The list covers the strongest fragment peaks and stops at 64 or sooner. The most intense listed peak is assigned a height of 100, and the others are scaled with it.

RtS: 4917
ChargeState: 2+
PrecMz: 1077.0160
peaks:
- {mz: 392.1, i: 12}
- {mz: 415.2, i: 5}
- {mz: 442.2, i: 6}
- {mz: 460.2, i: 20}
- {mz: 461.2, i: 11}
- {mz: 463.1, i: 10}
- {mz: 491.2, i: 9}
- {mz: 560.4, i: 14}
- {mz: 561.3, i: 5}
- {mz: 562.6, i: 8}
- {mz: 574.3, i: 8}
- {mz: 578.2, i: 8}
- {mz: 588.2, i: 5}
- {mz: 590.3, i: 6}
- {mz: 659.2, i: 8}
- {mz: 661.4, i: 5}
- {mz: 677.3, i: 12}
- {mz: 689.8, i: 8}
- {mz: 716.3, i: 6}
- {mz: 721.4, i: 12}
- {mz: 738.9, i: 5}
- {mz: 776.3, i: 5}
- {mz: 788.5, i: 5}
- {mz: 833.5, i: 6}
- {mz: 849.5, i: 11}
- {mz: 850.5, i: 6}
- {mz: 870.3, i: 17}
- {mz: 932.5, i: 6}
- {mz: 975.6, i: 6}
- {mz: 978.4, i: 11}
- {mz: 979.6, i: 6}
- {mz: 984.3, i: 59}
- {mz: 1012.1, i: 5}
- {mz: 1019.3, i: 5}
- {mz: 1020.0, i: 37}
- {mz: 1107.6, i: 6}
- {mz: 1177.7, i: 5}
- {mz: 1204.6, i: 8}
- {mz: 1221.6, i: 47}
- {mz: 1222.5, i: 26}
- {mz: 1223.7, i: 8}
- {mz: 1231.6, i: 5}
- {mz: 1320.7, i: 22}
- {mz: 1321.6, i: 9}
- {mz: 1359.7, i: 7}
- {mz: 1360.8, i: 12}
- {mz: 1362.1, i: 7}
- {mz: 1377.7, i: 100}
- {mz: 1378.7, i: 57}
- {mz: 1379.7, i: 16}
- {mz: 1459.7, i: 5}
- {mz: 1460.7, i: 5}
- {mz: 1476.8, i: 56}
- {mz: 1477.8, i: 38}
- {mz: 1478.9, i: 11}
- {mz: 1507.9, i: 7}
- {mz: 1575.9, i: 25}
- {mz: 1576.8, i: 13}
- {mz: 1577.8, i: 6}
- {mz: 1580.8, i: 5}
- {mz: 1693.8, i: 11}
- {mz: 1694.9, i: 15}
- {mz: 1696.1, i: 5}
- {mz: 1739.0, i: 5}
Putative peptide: DAPMYVVGVNEEKFNPSEK - 0.99
Modifications: none
Chemical formula: C95H145N23O32S
Calculated mass: 2152.0147 Da
Precursor mass error: +1.3 ppm
Share of listed intensity explained: 78%
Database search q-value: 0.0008
Protein match: Glyceraldehyde-3-phosphate dehydrogenase 1 (tdh1, P78958)
Location: 127-145
Species: Schizosaccharomyces pombe
Observed mass: 2152.017 Da
Peptide ends: one end was not made by the enzyme
Residues the ladder does not order: P3-M4, P16-K19
Fragment assignments: y12 1377.7, y17++ 984.3, y12 isotope 1378.7, y13 1476.8, y10 1221.6, y13 isotope 1477.8, y18++ 1020.0, y10 isotope 1222.5, y14 1575.9, y11 1320.7, y4 460.2, y15++ 870.3, b5-H2O 560.4, y14 isotope 1576.8, y12-NH3 1360.8, y6 721.4, b6 677.3, b15 1693.8, y7 849.5, y8 978.4, y11 isotope 1321.6, y5 574.3, b5 578.2, y10-NH3 1204.6, b6-H2O 659.2, y12-H2O 1359.7, y8 isotope 979.6, b8 833.5, b9 932.5, y9 1107.6, y7 isotope 850.5, y15 1739.0, y14++ 788.5, b7 776.3, y13-NH3 isotope 1460.7, y13-NH3 1459.7, y13++ 738.9, b4 415.2

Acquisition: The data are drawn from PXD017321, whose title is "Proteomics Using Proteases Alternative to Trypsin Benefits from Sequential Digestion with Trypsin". Sampled organism(s): Schizosaccharomyces pombe OY26. The sample: strain: oy26; material: whole cell lysate; extract: in-gel digest with AspN. Digestion protease: Asp-N. Peptides were fragmented with CID and the spectra were recorded on LTQ Orbitrap Elite. Fragment m/z values are accurate only to about 0.5.